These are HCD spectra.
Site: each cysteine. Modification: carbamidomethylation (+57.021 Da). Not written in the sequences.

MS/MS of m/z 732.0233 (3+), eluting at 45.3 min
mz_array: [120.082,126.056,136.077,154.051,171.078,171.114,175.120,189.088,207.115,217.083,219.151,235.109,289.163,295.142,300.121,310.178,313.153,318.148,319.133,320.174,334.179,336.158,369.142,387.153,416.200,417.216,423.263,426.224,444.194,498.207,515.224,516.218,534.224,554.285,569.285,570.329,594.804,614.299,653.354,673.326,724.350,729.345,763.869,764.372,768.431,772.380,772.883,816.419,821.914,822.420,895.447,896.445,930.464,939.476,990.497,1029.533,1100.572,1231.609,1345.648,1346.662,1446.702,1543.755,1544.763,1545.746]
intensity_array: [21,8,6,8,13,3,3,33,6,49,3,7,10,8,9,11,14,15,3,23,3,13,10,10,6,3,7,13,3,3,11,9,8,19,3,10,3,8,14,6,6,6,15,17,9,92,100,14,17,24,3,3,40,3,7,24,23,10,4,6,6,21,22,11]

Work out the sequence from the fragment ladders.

The neutral mass of the precursor (m/z 732.0233, 3+) is 2193.048 Da.

The y ladder begins at 19.018 (water plus a proton) and is read from the C-terminus:
y1 175.120: +156.102 = R
y2 289.163: +114.043 = N
y3 426.224: +137.061 = H
y4 554.285: +128.061 = Q
y5 653.354: +99.069 = V
y6 816.419: +163.065 = Y
y7 930.464: +114.045 = N
y8 1029.533: +99.069 = V
y9 1100.572: +71.039 = A
y10 1231.609: +131.037 = M
y11 1345.648: +114.039 = N
y12 1446.702: +101.054 = T
y13 1543.755: +97.053 = P
MH+ - last y ion: 650.30 = a stretch of undetermined residues

So far the sequence reads [gap 650.30]PTNMAVNYVQHNR, with masses in place of the unread parts.

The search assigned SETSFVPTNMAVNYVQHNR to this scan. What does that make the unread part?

Gap 650.30 -> SETSFV (650.291)
The peptide's calculated mass is 2193.027 Da.

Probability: 99%
Fragment ions: 120.082: immonium F; 136.077: immonium Y; 171.114: int. AV; 175.120: y1+; 189.088: a2+; 207.115: int. SF-CO; 217.083: b2+; 235.109: int. SF; 289.163: y2+; 295.142: int. PTN-H2O; 300.121: b3-H2O+; 313.153: int. PTN; 318.148: int. TSF-H2O; 334.179: int. SFV; 336.158: int. TSF; 387.153: b4-H2O+; 416.200: int. NMAV; 426.224: y3+; 444.194: int. PTNM; 534.224: b5-H2O+; 554.285: y4+; 614.299: int. PTNMAV; 653.354: y5+; 673.326: y11++; 763.869: y13-NH3++; 764.372: y13-NH3++ iso1; 772.380: y13++; 772.883: y13++ iso1; 816.419: y6+; 821.914: y14++; 822.420: y14++ iso1; 895.447: y15++; 930.464: y7+; 1029.533: y8+; 1100.572: y9+; 1231.609: y10+; 1345.648: y11+; 1346.662: y11+ iso1; 1446.702: y12+; 1543.755: y13+; 1544.763: y13+ iso1